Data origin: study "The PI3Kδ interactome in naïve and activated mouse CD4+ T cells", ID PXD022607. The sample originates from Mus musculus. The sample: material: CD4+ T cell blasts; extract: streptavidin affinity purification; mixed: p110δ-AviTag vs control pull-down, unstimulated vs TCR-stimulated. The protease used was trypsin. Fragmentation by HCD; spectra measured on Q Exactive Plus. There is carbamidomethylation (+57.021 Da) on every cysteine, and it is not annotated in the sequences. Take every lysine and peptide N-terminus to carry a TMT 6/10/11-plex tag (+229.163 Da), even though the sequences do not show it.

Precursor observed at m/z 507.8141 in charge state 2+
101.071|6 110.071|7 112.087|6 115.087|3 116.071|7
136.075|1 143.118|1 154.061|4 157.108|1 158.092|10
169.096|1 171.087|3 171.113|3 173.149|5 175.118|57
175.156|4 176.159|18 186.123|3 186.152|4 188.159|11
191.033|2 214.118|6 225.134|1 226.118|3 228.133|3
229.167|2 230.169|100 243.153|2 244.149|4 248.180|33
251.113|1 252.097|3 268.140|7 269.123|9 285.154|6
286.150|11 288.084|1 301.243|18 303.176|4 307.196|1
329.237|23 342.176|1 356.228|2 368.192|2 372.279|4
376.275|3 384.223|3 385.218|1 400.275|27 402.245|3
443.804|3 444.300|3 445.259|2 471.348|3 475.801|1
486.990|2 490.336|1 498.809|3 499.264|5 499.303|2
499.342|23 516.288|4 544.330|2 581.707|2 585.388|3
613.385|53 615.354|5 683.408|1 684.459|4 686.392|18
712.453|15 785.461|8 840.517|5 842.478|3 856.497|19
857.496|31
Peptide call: VAVNVQR
Chance of being right: 0.99
PTMs: only the fixed ones
Calculated mass: 1013.6185 Da
Precursor error: -4.7 ppm
Matched intensity: 66%
Cleavages seen: 6 of 6
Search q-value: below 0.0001
Protein: Ras GTPase-activating protein 4 (Rasa4, Q6PFQ7)
Residues: 215-221
Order taken from the database: none
Ion assignments: imm. Q at 101.071, imm. R-NH3 at 112.087, internal AV-CO at 143.118, y(1)-H2O at 157.108, y(1)-NH3 at 158.092, internal AV at 171.113, y(1) at 175.118, internal VN-CO at 186.123, internal VN at 214.118, internal VQ at 228.133, tag ion at 230.169, internal AVN at 285.154, y(2)-NH3 at 286.150, a(1) at 301.243, y(2) at 303.176, b(1) at 329.237, internal NVQ at 342.176, a(2) at 372.279, internal AVNV at 384.223, y(3)-NH3 at 385.218, b(2) at 400.275, y(3) at 402.245, a(3) at 471.348, precursor-H2O²⁺ at 498.809, y(4)-NH3 at 499.264, precursor-NH3²⁺ at 499.303, b(3) at 499.342, y(4) at 516.288, a(4) at 585.388, b(4) at 613.385, y(5) at 615.354, a(5) at 684.459, y(6) at 686.392, b(5) at 712.453, b(6) at 840.517